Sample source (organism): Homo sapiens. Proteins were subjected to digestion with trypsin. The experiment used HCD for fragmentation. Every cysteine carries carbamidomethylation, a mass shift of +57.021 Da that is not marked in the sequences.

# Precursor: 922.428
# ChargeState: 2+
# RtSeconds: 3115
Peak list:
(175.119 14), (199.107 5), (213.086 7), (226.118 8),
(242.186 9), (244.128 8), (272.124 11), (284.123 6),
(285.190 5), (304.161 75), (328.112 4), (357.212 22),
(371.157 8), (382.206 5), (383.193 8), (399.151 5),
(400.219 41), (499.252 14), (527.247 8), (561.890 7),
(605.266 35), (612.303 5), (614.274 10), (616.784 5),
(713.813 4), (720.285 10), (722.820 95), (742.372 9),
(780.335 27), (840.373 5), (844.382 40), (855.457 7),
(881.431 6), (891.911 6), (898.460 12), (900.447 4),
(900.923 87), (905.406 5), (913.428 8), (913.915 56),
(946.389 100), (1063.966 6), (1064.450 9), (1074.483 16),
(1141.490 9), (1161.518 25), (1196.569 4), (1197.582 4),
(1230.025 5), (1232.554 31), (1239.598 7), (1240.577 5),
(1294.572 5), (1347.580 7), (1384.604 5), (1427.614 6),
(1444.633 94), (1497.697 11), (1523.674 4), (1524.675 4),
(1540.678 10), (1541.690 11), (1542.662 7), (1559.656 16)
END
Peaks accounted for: 175.119 y1 +R, 304.161 y2 +E, 605.266 y4 +WD, 946.389 y7 +PED, 1074.483 y8 +K, 1161.518 y9 +S, 1232.554 y10 +A, 616.784 y10^2, 1347.580 y11 +D, 1444.633 y12 +P, 722.820 y12^2, 1559.656 y13 +D, 780.335 y13^2, 844.382 y14^2 +K, 285.190 b2 +[Carbamyl]-IK, 400.219 b3 +D, 612.303 b5 +PD, 898.460 b8 +ASK, 1540.678 b13, 1427.614 y12-NH3, 713.813 y12-H2O^2, 382.206 b3-H2O, 383.193 b3-NH3, 881.431 b8-NH3, 1523.674 b13-NH3, 913.428 prec-H2O^2, 913.915 prec-NH3^2, 213.086 DP internal, 244.128 KD internal, 284.123 PDA internal, 328.112 DPD internal, 371.157 PDAS internal, 399.151 DPDA internal, 499.252 PDASK internal, 1524.675 b13-NH3 13C, 1541.690 b13 13C
Peptide: [Carbamyl]-IKDPDASKPEDWDER
Reliability: very high
Molecular formula: C78H118N22O30 | Theoretical neutral mass: 1842.8384 Da | Protein's organism: Homo sapiens | Neutral mass: 1842.841 Da